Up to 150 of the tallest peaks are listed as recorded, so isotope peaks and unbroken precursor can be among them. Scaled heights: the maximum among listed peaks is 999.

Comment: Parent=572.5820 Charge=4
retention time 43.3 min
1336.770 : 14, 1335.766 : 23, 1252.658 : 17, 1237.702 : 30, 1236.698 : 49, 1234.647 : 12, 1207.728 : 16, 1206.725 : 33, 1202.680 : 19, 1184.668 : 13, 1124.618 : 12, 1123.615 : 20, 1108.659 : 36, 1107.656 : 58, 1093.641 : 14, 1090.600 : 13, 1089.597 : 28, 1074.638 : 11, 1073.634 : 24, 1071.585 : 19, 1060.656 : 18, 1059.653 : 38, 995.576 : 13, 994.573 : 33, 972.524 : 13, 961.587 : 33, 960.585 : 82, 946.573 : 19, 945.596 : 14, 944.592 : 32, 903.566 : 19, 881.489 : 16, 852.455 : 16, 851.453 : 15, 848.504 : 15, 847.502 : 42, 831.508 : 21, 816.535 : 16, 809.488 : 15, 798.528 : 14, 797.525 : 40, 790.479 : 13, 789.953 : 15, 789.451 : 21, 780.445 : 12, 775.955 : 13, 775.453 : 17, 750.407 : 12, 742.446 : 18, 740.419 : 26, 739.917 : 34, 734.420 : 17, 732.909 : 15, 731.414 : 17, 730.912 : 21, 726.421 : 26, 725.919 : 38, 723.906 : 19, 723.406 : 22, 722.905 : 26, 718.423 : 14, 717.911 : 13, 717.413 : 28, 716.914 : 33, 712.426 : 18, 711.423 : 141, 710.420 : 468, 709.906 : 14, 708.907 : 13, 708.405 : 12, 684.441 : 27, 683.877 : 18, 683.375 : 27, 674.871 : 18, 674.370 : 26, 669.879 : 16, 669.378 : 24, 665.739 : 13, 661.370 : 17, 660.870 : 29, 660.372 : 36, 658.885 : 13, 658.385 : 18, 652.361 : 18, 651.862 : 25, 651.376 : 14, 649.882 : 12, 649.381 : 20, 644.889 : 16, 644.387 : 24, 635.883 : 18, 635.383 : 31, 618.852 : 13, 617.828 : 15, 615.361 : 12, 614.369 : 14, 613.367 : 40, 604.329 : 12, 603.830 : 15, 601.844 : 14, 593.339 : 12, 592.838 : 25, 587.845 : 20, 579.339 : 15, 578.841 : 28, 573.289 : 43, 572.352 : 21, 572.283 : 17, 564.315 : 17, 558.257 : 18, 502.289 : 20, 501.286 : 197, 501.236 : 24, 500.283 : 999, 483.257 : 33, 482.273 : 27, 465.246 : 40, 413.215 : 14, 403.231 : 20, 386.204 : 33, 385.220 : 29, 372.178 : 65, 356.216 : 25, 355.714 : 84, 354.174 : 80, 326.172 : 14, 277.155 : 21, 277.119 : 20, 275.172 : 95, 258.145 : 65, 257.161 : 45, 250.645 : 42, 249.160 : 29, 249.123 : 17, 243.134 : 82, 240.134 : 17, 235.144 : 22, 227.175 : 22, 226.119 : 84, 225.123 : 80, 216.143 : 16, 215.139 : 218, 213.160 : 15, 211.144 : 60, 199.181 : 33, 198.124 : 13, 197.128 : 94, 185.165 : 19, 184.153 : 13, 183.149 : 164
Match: EIEFGSKKAVIIYVPIPQQK (0.99)
Modifications: none
Elemental formula: C108H175N25O29
Mass error: +0.1 ppm
Intensity explained: 67%
Bond coverage: 11 of 19
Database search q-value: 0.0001
Neutral mass: 2286.299 Da
Residues whose order the peaks leave open: E1-I2, F4-V10, Q19-K20
Fragment matches: 183.149 -> internal PI-CO, 184.153 -> internal PI-CO isotope, 185.165 -> internal VI-CO, 197.128 -> internal VP, 198.124 -> internal PQ-CO, 199.181 -> internal II-CO, 211.144 -> internal PI, 213.160 -> internal VI, 215.139 -> a2, 216.143 -> a2 isotope, 225.123 -> b2-H2O, 226.119 -> internal PQ, 227.175 -> internal II, 243.134 -> b2, 249.123 -> internal EF-CO, 249.160 -> internal IY-CO, 250.645 -> y4++, 257.161 -> y2-H2O, 258.145 -> y2-NH3, 275.172 -> y2, 277.119 -> internal EF, 277.155 -> internal IY, 354.174 -> internal PQQ, 355.714 -> y6++, 356.216 -> y6++ isotope, 372.178 -> b3, 385.220 -> y3-H2O, 386.204 -> y3-NH3, 403.231 -> y3, 482.273 -> y4-H2O, 483.257 -> y4-NH3, 500.283 -> y4, 501.236 -> b4-H2O, 501.286 -> y4 isotope, 502.289 -> y4 2nd isotope, 558.257 -> b5-H2O, 564.315 -> internal PIPQQ, 592.838 -> b11-H2O++, 593.339 -> b11-H2O++ isotope, 601.844 -> b11++, 613.367 -> y5, 614.369 -> y5 isotope, 649.381 -> b12-H2O++, 649.882 -> b12-H2O++ isotope, 658.385 -> b12++, 658.885 -> b12++ isotope, 710.420 -> y6, 711.423 -> y6 isotope, 712.426 -> y6 2nd isotope, 730.912 -> b13-H2O++, 731.414 -> b13-H2O++ isotope, 739.917 -> b13++, 740.419 -> b13++ isotope, 780.445 -> b14-H2O++, 789.451 -> b14++, 789.953 -> b14++ isotope, 809.488 -> y7, 972.524 -> b9-H2O, 1071.585 -> b10-H2O, 1089.597 -> b10, 1090.600 -> b10 isotope, 1184.668 -> b11-H2O, 1202.680 -> b11

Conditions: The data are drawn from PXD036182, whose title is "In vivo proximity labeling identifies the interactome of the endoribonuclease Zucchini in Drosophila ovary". The sample was sourced from Drosophila melanogaster. Sample conditions: material: ovary; genotype: transgenic Zucchini-TurboID; treatment: bait: Zucchini-TurboID; extract: streptavidin-enriched biotinylated peptides. The protease used was trypsin. The mass spectrometer used was Orbitrap Eclipse, with HCD as the fragmentation method.